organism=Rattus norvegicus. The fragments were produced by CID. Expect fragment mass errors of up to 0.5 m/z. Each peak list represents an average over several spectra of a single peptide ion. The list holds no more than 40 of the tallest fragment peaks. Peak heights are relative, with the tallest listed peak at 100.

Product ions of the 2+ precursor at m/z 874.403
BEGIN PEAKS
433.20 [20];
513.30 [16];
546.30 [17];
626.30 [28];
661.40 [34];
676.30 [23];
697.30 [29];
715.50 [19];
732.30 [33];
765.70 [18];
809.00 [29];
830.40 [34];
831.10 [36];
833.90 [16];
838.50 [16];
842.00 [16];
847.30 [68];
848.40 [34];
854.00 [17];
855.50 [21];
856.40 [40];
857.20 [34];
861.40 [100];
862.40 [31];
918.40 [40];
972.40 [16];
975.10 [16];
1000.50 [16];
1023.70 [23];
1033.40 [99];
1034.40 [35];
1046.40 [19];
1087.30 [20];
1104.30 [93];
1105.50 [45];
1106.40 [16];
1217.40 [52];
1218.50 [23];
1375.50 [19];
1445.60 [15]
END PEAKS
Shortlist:
1) EATASALADADADLEER: 0.99
PTMs: none
Chemical formula: C70H114N20O32
Matched intensity: 56%
Stretches of unproven order: E1-A4, S5-A6, E15-R17
Annotated peaks: y3 (433.20), b6-H2O (513.30), y4 (546.30), b7-H2O (626.30), y5 (661.40), b8-H2O (697.30), y6 (732.30), b9 (830.40), y7 (847.30), y7 13C (848.40), y8 (918.40), y9 (1033.40), y9 13C (1034.40), y10 (1104.30), y10 13C (1105.50), y11 (1217.40), y11 13C (1218.50), y13 (1375.50)